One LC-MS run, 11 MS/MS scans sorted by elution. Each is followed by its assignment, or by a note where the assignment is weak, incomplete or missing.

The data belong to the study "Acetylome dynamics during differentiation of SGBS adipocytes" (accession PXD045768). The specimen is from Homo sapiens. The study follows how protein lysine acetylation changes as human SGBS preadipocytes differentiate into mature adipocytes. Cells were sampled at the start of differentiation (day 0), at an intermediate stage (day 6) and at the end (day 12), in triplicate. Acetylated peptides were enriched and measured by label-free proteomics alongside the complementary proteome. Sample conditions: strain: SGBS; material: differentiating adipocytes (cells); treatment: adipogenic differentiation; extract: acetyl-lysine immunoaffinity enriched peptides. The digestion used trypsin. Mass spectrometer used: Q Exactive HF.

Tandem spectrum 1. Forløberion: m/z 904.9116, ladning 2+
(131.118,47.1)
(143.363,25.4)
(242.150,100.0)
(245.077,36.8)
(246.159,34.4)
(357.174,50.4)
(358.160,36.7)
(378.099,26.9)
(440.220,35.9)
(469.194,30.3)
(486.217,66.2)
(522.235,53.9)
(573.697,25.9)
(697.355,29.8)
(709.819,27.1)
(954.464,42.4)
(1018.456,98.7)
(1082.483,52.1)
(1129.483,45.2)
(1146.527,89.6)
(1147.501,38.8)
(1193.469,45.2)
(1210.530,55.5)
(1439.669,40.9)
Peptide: LQDEIQNM[+15.9949]K[+42.0106]EEM[+15.9949]AR
Confidence in the match: 0.90
Mods: oxidation on M8, acetylation on K9 and oxidation on M12
Theoretical neutral mass: 1807.8081 Da
Cleavages seen: 6 of 13
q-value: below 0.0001
Protein match: Vimentin (VIM, P08670)
Neutral mass: 1807.809 Da
Peak labels: 242.150 [b2]; 246.159 [y2]; 357.174 [b3]; 358.160 [DEI internal]; 469.194 [b4-NH3]; 486.217 [b4]; 522.235 [y4]; 1018.456 [y8-CH4SO]; 1146.527 [y9-CH4SO]; 1210.530 [y9]

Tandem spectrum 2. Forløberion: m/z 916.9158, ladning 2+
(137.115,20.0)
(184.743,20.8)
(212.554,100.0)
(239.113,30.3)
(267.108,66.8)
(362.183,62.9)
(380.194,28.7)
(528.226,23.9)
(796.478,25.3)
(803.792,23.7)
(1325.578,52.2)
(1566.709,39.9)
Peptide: HELQANC[+57.0215]YEEVK[+42.0106]DR
Confidence in the match: 0.60
Neutral mass: 1831.817 Da
Peak labels: 239.113 [a2]; 267.108 [b2]; 362.183 [b3-H2O]; 380.194 [b3]; 1325.578 [y10]; 1566.709 [y12]

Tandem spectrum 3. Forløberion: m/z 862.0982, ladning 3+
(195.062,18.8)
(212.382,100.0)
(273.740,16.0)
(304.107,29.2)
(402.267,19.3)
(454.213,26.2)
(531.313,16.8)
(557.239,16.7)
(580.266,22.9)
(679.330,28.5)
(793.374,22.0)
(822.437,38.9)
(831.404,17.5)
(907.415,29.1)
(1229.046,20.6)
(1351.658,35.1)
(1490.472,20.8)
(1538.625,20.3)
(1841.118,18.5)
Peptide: HHAAYVNNLNVTEEK[+42.0106]YQEALAK
Confidence in the match: 0.90
Mods: acetylation on K15
Theoretical neutral mass: 2583.2718 Da
Cleavages seen: 8 of 21
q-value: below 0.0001
Protein match: Superoxide dismutase [Mn], mitochondrial (SOD2, P04179)
Neutral mass: 2583.273 Da
Peak labels: 402.267 [y4]; 454.213 [b8^2]; 531.313 [y5]; 580.266 [b5]; 679.330 [b6]; 793.374 [b7]; 822.437 [y7]; 907.415 [b8]; 1351.658 [y11]

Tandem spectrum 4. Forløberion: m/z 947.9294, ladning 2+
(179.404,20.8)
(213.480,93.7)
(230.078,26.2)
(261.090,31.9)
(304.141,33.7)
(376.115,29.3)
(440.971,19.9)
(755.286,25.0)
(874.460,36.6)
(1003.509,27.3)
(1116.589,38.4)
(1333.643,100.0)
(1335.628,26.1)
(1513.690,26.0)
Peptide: MEDSVGC[+57.0215]LETAEEVK[+42.0106]R
Confidence in the match: 0.90
Mods: carbamidomethylation on C7 and acetylation on K15
Theoretical neutral mass: 1893.8448 Da
Cleavages seen: 6 of 15
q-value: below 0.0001
Protein match: Myosin-9 (MYH9, P35579)
Neutral mass: 1893.844 Da
Peak labels: 261.090 [b2]; 376.115 [b3]; 874.460 [y7]; 1003.509 [y8]; 1116.589 [y9]; 1333.643 [y11]

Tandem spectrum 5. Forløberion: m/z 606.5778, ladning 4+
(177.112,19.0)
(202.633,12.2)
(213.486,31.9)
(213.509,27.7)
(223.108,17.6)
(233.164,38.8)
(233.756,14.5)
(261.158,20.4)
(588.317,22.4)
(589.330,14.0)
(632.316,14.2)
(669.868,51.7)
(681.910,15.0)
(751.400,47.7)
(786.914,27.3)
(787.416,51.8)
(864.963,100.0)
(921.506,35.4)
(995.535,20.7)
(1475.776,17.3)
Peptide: YSALFLGVAYGATRYNYLKPR
Confidence in the match: 0.90
Mods: none
Theoretical neutral mass: 2422.2798 Da
Cleavages seen: 5 of 20
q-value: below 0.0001
Protein match: ATP synthase F(0) complex subunit e, mitochondrial (ATP5ME, P56385)
Neutral mass: 2422.282 Da
Peak labels: 223.108 [a2]; 233.164 [LF-CO internal]; 261.158 [LF internal]; 669.868 [y11^2]; 751.400 [y12^2]; 786.914 [y13^2]; 787.416 [y13^2+i]; 864.963 [y15^2]; 921.506 [y16^2]

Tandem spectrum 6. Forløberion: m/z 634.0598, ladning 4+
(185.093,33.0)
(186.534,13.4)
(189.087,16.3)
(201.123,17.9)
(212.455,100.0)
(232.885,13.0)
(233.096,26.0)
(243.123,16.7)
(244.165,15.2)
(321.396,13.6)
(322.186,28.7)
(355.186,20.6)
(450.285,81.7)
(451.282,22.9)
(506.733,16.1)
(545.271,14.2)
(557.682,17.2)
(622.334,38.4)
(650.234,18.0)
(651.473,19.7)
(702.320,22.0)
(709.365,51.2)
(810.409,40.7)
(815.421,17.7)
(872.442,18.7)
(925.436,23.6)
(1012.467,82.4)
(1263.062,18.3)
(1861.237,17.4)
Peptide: EMYK[+42.0106]TDLEKDIISDTSGDFRK
Confidence in the match: 0.55
Alternative assignments: EMYKTDLEK[+42.0106]DIISDTSGDFRK - 0.30; [+42.0106]-EMYKTDLEKDIISDTSGDFRK - 0.05
Positional isomers that this scan does not fully resolve.
Neutral mass: 2532.210 Da
Peak labels (first sequence): 189.087 [TS internal]; 201.123 [IS internal]; 233.096 [a2]; 355.186 [y6^2]; 450.285 [y3]; 506.733 [y9^2]; 622.334 [y5]; 709.365 [y6]; 810.409 [y7]; 925.436 [y8]; 1012.467 [y9]

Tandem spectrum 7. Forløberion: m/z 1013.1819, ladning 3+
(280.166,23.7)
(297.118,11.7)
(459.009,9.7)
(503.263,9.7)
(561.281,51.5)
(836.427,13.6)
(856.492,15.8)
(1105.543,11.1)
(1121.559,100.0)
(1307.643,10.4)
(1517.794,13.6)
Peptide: FNAK[+42.0106]YAVELEGQQPISVPPSTNSTVYR
Confidence in the match: 0.50
Alternative assignments: [+42.0106]-FNAKYAVELEGQQPISVPPSTNSTVYR - 0.10
Positional isomers that this scan does not fully resolve.
Neutral mass: 3036.524 Da
Peak labels (first sequence): 503.263 [b4]; 561.281 [y10^2]; 836.427 [b7]; 1121.559 [y10]; 1307.643 [y12]; 1517.794 [y14]

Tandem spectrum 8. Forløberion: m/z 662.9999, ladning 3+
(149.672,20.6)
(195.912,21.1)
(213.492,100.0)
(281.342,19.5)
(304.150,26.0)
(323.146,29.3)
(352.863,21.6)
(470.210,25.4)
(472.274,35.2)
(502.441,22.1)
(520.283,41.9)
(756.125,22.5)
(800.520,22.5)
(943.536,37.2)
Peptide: DTMDLPEELPGVK[+42.0106]PFTR
Confidence in the match: 0.60
Neutral mass: 1985.978 Da
Peak labels: 472.274 [y8^2]; 520.283 [y4]; 943.536 [y8]

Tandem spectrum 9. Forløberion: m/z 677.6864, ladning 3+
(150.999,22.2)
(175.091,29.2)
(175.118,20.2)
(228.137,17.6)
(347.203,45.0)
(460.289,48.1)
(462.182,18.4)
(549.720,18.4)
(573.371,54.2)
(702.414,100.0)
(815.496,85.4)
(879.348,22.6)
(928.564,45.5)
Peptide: AMEGAGTDEK[+42.0106]ALIEILATR
Confidence in the match: 0.85
Alternative assignments: [+42.0106]-AMEGAGTDEKALIEILATR - 0.05
Positional isomers that this scan does not fully resolve.
Mods: acetylation on K10
Theoretical neutral mass: 2030.0354 Da
Cleavages seen: 6 of 18
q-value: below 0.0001
Protein match: Annexin A6 (ANXA6, P08133)
Neutral mass: 2030.037 Da
Peak labels (first sequence): 175.091 [a2]; 175.118 [y1]; 347.203 [y3]; 460.289 [y4]; 573.371 [y5]; 702.414 [y6]; 815.496 [y7]

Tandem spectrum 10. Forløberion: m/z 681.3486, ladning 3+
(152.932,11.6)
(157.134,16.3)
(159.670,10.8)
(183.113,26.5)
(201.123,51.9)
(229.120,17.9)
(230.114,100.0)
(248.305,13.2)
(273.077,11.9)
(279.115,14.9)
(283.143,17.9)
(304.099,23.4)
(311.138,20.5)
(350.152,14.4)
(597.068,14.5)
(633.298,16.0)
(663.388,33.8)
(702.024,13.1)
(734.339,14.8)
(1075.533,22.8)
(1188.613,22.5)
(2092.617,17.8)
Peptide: EVYFMAIIDILTHYDAK
Confidence in the match: 0.90
Mods: none
Theoretical neutral mass: 2041.0231 Da
Cleavages seen: 5 of 16
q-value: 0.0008
Protein match: Phosphatidylinositol 5-phosphate 4-kinase type-2 alpha (PIP4K2A, P48426)
Neutral mass: 2041.024 Da
Peak labels: 201.123 [a2]; 229.120 [b2]; 350.152 [FMA internal]; 633.298 [y5]; 734.339 [y6]; 1075.533 [y9]; 1188.613 [y10]

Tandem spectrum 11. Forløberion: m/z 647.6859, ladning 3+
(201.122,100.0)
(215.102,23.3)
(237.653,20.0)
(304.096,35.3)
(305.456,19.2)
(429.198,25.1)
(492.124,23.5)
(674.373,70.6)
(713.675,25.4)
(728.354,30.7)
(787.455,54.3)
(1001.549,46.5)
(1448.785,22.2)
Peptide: DLADELALVDVIEDK[+42.0106]LK
Confidence in the match: 0.75
Alternative assignments: DLADELALVDVIEDKLK[+42.0106] - 0.15
Positional isomers that this scan does not fully resolve.
Protein match: L-lactate dehydrogenase A chain (LDHA, P00338)
Neutral mass: 1940.036 Da
Peak labels (first sequence): 201.122 [a2]; 215.102 [VD internal]; 429.198 [LADE internal]; 674.373 [y5]; 728.354 [b7]; 787.455 [y6]; 1001.549 [y8]